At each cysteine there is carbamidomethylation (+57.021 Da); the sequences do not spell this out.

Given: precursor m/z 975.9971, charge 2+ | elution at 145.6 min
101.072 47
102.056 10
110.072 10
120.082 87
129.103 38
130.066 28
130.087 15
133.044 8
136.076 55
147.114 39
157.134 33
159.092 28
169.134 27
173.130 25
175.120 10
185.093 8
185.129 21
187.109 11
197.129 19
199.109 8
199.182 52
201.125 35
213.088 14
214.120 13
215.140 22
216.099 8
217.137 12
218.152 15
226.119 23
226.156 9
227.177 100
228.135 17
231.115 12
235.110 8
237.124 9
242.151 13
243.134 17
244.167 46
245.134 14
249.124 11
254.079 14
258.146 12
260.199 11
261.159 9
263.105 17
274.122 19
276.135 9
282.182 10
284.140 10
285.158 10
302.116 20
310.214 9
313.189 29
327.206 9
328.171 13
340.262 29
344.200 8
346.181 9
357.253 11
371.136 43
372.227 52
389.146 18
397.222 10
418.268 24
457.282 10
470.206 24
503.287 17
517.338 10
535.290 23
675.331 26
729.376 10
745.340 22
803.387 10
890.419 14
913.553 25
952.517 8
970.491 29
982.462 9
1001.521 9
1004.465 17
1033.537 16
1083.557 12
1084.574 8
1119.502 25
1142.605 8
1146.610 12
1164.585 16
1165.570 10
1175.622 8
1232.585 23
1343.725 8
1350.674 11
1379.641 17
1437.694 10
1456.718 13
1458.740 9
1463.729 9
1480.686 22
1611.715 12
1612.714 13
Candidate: LLIMTFLDNSQGDNELK 0.99
PTMs: none; Molecular formula: C85H139N21O29S; Source protein: V-type proton ATPase subunit H (VMA13, A0A1D8PSX0); Position in protein: 438-454; Protein's organism: Candida albicans; Measured neutral mass: 1949.980 Da
Identified fragments:
101.072 immonium Q
102.056 immonium E
120.082 immonium F
129.103 y1-H2O
130.087 y1-NH3
147.114 y1
199.182 a2
227.177 b2
260.199 y2
328.171 internal IMT-H2O
340.262 b3
346.181 internal IMT
503.287 y4
675.331 y6
803.387 y7
890.419 y8
1004.465 y9
1119.502 y10
1232.585 y11
1379.641 y12
1480.686 y13
1611.715 y14
1612.714 y14 13C
Likely also present: ALQFNPDNRPTATELLNDPWLVSIAK, 3+, precursor 975.19. Ions: b2 185.129, y2 218.152, b3 313.189, y4 418.268, y5 517.338, y8 913.553

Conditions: Organism(s): Candida albicans. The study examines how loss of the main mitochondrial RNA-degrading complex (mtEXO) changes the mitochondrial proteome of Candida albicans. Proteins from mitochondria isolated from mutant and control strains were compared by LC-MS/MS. Experimental condition: material: isolated mitochondria; extract: FASP trypsin digest. Peptides were generated by digestion with trypsin. The mass spectrometer used was LTQ Orbitrap Elite, with HCD as the fragmentation method.